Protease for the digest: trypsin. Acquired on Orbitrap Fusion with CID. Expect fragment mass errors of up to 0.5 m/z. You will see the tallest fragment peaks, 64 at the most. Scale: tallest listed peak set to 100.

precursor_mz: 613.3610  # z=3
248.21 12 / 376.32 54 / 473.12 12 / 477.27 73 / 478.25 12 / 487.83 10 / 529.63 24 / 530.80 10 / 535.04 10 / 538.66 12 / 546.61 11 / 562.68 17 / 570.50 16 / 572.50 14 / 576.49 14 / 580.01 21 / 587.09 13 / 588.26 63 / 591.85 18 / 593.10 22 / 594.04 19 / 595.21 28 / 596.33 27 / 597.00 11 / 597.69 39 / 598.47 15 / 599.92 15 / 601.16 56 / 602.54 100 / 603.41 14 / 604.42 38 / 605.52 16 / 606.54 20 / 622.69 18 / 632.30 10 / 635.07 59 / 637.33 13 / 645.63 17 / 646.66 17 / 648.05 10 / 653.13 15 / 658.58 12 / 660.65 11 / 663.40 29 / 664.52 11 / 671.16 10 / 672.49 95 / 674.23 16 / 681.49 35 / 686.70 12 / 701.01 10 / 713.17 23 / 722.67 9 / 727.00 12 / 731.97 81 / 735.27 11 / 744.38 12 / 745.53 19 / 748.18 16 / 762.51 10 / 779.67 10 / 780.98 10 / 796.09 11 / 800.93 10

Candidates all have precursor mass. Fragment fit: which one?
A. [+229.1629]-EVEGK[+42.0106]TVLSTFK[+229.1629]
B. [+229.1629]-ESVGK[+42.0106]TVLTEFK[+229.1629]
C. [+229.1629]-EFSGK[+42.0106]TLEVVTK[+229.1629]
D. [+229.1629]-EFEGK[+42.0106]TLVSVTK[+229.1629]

D: [+229.1629]-EFEGK[+42.0106]TLVSVTK[+229.1629].

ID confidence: 95%
Fragment ions:
376.32	y1
477.27	y2
576.49	y3
588.26	b8++
602.54	y9++
635.07	b3
663.40	y4
664.52	y4 iso1
672.49	b10-H2O++
681.49	b10++
731.97	b11++
762.51	y5